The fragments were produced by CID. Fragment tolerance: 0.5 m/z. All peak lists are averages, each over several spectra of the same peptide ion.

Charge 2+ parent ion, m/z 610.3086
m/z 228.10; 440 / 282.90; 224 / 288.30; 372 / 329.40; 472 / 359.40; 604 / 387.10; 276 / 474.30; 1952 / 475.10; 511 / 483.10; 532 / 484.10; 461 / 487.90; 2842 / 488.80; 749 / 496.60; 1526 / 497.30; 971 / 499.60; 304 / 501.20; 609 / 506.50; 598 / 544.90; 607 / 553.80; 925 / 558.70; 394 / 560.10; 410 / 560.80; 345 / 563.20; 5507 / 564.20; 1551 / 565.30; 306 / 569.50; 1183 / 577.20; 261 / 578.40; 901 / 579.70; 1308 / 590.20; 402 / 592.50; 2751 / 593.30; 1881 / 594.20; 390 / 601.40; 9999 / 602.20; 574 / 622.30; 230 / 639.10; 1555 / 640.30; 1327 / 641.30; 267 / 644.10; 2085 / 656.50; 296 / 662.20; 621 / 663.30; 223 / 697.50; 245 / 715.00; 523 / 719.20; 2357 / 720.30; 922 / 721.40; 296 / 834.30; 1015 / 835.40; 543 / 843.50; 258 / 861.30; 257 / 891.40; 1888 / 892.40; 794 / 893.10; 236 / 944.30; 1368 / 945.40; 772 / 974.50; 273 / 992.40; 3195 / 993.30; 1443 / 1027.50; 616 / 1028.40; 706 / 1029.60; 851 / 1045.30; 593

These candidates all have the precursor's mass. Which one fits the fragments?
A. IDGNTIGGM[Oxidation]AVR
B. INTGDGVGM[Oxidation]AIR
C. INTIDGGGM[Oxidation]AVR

Choose B, INTGDGVGM[Oxidation]AIR. b and y ions matched to peaks: 5 for A, 17 for B and 8 for C.

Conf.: secure, 99%
What each peak is:
m/z 601.40: precursor-H2O++
m/z 563.20: y5
m/z 992.40: y10
m/z 487.90: y10-H2O++
m/z 719.20: y7
m/z 891.40: y9
m/z 564.20: y5 isotope
m/z 496.60: y10++
m/z 993.30: y10 isotope
m/z 834.30: y8
m/z 553.80: y11++
m/z 720.30: y7 isotope
m/z 892.40: y9 isotope
m/z 1028.40: b11-NH3
m/z 662.20: y6
m/z 1027.50: b11-H2O
m/z 501.20: b5
m/z 835.40: y8 isotope
m/z 483.10: b5-H2O
m/z 228.10: b2
m/z 861.30: b9
m/z 663.30: y6 isotope